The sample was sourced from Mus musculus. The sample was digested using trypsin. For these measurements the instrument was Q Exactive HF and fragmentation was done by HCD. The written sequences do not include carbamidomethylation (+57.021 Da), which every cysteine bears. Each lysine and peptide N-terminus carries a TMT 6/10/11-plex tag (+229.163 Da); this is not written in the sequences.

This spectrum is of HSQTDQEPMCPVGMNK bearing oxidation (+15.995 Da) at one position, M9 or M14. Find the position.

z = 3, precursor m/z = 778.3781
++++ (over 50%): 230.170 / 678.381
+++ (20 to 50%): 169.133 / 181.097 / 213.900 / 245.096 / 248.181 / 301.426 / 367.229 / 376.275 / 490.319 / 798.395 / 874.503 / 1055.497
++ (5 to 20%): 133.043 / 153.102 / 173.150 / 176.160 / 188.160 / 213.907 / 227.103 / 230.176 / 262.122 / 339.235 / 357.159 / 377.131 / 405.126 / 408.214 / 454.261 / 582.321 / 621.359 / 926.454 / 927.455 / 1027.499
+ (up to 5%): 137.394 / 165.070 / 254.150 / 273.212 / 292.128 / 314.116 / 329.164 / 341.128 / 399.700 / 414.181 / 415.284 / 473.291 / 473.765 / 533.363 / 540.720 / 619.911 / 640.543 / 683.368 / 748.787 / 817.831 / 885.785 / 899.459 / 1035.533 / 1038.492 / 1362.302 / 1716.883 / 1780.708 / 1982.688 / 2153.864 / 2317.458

ion(s): y3 at 621.359, y4 at 678.381 and y6 at 874.503 | fits: M9 | does not fit: M14. It is on M9, making the peptide HSQTDQEPM[Oxidation]CPVGMNK.

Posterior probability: 0.99
Fragment annotation:
133.04,C(cam) immonium
230.17,intact tag
254.15,internal PVG
339.24,a1
357.16,internal CPV
367.23,b1
376.28,y1
399.70,b5^2
405.13,internal PM[Oxidation]C
414.18,internal CPVG
454.26,b2
473.29,y2-NH3
490.32,y2
582.32,b3
621.36,y3
678.38,y4
683.37,b4
798.40,b5
874.50,y6
926.45,b6
927.46,b6 isotope
1027.50,a7
1055.50,b7